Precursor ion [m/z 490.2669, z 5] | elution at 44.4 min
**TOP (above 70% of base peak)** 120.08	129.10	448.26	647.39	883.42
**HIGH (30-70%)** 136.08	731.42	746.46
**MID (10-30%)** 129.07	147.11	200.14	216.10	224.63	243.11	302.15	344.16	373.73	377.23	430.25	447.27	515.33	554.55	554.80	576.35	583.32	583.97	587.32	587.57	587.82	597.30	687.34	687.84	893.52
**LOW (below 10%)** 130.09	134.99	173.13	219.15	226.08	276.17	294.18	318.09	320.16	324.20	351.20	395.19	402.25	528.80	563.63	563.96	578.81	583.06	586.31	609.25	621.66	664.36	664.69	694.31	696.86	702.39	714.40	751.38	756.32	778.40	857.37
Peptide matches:
1. TNQIKITFKSDDYFVAKPGFK (confident)
Formula: C115H175N27O32; Theoretical neutral mass: 2446.2896 Da; Intensity explained: 65%; Bonds covered: 17 of 20; Source protein: Platelet-derived growth factor D (PDGFD, Q9GZP0); Residues: 144-164; Taxon: Homo sapiens
Fragment matches: 120.08 immonium F, 129.10 y1-H2O, 130.09 y1-NH3, 136.08 immonium Y, 147.11 y1, 200.14 int. AK, 216.10 b2, 224.63 y4(2+), 243.11 int. NQ, 276.17 y2-H2O, 294.18 y2, 302.15 int. PGF, 318.09 int. SDD, 324.20 y6(2+), 344.16 b3, 351.20 y3, 373.73 y7(2+), 430.25 y4-H2O, 447.27 y8(2+), 448.26 y4, 528.80 y9(2+), 576.35 y5, 583.97 y15(3+), 586.31 y10(2+), 621.66 y16(3+), 647.39 y6, 664.36 y17(3+), 664.69 y17(3+) 13C, 687.34 y12(2+), 687.84 b12-NH3(2+), 746.46 y7, 751.38 y13(2+), 893.52 y8

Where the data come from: The biological material was derived from Homo sapiens. The proteins had been digested by trypsin. Peptide fragmentation: HCD.